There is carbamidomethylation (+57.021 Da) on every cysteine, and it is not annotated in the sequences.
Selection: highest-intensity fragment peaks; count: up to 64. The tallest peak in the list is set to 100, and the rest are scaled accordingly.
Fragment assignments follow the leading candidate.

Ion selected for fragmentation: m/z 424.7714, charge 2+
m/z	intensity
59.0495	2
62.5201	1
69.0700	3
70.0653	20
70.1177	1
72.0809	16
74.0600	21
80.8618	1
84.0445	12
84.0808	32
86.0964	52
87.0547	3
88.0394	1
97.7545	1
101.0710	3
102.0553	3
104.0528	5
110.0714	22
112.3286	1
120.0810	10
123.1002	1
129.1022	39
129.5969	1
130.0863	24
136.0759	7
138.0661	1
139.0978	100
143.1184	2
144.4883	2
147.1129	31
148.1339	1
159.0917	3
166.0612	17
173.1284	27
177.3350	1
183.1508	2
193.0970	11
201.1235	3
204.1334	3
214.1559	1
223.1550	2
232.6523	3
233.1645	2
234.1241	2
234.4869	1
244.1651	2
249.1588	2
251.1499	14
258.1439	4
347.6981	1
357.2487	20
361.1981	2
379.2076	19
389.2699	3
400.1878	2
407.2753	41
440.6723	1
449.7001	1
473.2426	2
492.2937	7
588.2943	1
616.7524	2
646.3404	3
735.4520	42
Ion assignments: y1 (147.11); y3 (357.25); y6 (735.45); b2 (251.15); b3 (379.21); b4 (492.29); y1-H2O (129.10); y1-NH3 (130.09); b3-H2O (361.20); a2 (223.16); immonium P (70.07); immonium Q-NH3 (84.04); immonium K-NH3 (84.08); immonium L/I (86.10); immonium Q (101.07); immonium H (110.07)
Best candidate: IHQIPLK, highly likely, 85%
PTMs: none | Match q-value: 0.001 | Neutral mass: 847.528 Da

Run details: Sample details: organism: Helicobacter pylori. The digesting enzyme was trypsin.